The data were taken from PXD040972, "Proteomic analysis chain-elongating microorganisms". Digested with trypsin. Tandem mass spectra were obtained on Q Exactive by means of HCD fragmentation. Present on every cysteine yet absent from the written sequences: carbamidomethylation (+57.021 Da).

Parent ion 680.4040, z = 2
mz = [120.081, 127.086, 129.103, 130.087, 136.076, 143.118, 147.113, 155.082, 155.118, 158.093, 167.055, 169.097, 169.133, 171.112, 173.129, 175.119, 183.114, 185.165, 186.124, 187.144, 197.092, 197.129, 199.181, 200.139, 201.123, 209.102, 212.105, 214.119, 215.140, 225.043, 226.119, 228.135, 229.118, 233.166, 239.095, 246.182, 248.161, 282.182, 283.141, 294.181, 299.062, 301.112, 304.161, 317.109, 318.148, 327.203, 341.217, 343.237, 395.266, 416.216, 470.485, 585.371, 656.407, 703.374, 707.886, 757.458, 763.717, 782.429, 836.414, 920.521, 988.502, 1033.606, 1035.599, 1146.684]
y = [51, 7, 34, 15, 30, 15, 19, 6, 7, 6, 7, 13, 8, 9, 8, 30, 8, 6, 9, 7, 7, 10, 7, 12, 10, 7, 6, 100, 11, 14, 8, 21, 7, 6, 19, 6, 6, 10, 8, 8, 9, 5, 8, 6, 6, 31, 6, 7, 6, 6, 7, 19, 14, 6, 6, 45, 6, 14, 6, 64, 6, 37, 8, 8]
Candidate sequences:
  VNILYTAPTVIR (99%)
Theoretical neutral mass: 1358.7922 Da | Error: +0.9 ppm | Share of listed intensity explained: 52% | Bond coverage: 7 of 11 | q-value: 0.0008 | Precursor neutral mass: 1358.793 Da
Peaks accounted for:
imm. Y: 136.076
y1-NH3+: 158.093
AP internal: 169.097
TV-CO internal: 173.129
y1+: 175.119
TV-H2O internal: 183.114
a2+: 186.124
b2-NH3+: 197.092
NI-CO internal: 200.139
TV internal: 201.123
b2+: 214.119
NI internal: 228.135
b3+: 327.203
NIL internal: 341.217
y5+: 585.371
y6+: 656.407
y7+: 757.458
y8+: 920.521
y9+: 1033.606
y10+: 1146.684